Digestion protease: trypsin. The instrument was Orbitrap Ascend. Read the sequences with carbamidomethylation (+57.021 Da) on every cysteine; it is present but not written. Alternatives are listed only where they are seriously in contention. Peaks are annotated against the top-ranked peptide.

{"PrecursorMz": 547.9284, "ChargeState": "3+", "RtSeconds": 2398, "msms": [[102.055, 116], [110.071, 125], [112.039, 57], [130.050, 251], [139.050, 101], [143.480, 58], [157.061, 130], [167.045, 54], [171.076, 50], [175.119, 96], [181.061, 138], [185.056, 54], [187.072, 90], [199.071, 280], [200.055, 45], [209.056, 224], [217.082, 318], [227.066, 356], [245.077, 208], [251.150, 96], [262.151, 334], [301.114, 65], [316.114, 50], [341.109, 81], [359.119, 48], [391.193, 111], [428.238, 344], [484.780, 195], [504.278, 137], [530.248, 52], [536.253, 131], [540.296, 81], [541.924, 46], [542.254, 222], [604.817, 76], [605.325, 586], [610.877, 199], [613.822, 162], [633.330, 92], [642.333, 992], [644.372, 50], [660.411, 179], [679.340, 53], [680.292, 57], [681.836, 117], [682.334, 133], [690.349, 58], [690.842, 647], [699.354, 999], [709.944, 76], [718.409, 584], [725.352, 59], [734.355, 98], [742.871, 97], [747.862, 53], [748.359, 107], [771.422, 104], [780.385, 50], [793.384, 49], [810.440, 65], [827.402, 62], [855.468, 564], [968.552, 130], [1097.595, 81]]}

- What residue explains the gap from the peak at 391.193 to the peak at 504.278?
  Gap: 113.085 | Match: leucine or isoleucine (L/I) | Residue mass: 113.084

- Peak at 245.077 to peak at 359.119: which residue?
  They sit 114.042 apart, and that matches asparagine (N) (residue mass 114.043).

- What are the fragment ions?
  - 175.119: y1
- 262.151: y2
- 391.193: y3
- 504.278: y4
- 605.325: y5
- 718.409: y6
- 855.468: y7
- 428.238: y7++
- 968.552: y8
- 484.780: y8++
- 1097.595: y9
- 613.822: y10++
- 642.333: y11++
- 699.354: y12++
- 742.871: y13++
- 245.077: b2
- 359.119: b3
- 540.296: y9-H2O++
- 604.817: y10-H2O++
- 633.330: y11-H2O++
- 690.349: y12-H2O++
- 690.842: y12-NH3++
- 734.355: y13-NH3++
- 227.066: b2-H2O
- 341.109: b3-H2O
- 130.050: a1
- 217.082: a2
- 541.924: parent-H2O+++
- 542.254: parent-NH3+++
- 187.072: GE internal
- 251.150: IH internal
- 301.114: NGE internal
- 316.114: GEE internal
- 102.055: immonium E
- 110.071: immonium H

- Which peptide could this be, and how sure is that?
  [+42.0106]-DSNGEEIHLTLESR
Match probability: 0.85

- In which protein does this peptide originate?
  Condensin complex subunit dpy-26 (dpy-26, G5EGE9), residues 134 to 147.

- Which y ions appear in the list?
  y1, y2, y3, y4, y5, y6, y7, y8, y9, y10, y11, y12 and y13.

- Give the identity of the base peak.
  Ion y12++ is the peak at m/z 699.354: the last 12 residues (NGEEIHLTLESR), charge 2+.

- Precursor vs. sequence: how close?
  Calc. m/z 547.9287, error -0.5 ppm.